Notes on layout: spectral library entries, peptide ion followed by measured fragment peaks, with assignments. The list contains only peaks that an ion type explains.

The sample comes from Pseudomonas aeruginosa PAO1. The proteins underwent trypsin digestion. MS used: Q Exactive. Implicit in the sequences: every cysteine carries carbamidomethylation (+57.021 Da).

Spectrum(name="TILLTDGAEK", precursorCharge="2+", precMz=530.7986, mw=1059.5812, mz=[74.061,84.081,86.097,129.103,130.086,147.112,187.144,189.087,199.181,215.139,217.081,227.173,258.144,276.153,328.222,404.214,519.242,620.289,733.373,846.458], intensity=[3,3,20,6,1,3,100,1,7,37,1,4,2,3,7,11,6,20,17,37], ion=["a1","K-NH3 immonium","L/I immonium","y1-H2O","y1-NH3","y1","a2","int(TD-CO)","int(IL-CO)","b2","int(TD)","int(IL)","y2-H2O","y2","b3","y4","y5","y6","y7","y8"])
Match probability: 99%